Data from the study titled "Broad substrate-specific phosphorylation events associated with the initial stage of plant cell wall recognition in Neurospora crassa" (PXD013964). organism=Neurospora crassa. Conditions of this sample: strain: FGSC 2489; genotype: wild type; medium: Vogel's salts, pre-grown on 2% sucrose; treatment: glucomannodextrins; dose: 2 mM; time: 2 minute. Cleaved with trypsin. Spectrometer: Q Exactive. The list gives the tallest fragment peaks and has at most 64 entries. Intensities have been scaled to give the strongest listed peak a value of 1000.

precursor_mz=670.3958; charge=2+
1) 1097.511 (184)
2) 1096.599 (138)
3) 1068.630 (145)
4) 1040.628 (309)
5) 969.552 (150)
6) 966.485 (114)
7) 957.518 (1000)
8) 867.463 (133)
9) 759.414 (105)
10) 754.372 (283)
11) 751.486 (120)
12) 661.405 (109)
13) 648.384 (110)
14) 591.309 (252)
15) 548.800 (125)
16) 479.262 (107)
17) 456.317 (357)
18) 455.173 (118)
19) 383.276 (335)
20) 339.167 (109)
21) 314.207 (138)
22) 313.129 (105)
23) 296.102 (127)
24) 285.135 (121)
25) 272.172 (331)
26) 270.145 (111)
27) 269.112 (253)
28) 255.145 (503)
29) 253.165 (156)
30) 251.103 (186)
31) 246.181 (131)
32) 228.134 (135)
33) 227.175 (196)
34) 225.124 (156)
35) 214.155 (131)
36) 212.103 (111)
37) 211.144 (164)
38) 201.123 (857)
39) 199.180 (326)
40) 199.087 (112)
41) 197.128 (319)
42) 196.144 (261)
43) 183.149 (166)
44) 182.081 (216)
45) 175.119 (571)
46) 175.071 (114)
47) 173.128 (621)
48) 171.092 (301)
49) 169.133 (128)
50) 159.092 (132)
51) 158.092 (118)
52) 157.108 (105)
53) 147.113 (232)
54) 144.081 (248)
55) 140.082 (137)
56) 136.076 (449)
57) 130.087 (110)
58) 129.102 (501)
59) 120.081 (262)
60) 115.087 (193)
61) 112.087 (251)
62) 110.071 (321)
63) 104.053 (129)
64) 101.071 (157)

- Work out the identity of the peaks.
  y1 (175.119), y2 (272.172), y7 (759.414), y9 (957.518), y9^2 (479.262), b2 (227.175), b3 (383.276), b7 (751.486), b9 (969.552), b10 (1068.630), y1-18 (157.108), y1-17 (158.092), y2-17 (255.145), y10-17 (1096.599), y10-17^2 (548.800), a2 (199.180), a10 (1040.628), imm M (104.053), imm R-17 (112.087)

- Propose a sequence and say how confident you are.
  ILRPTGLMSVPR
Reliability: confident, 99%

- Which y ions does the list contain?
  y1, y2, y7 and y9.

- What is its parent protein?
  Long-chain-fatty-acid-CoA ligase 1 (NCU01654, Q7RWZ6), residues 339 to 350.

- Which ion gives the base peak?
  The signal at m/z 957.518 is annotated y9: the last 9 residues (PTGLMSVPR), charge 1+.

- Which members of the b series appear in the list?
  b2, b3, b7, b9 and b10.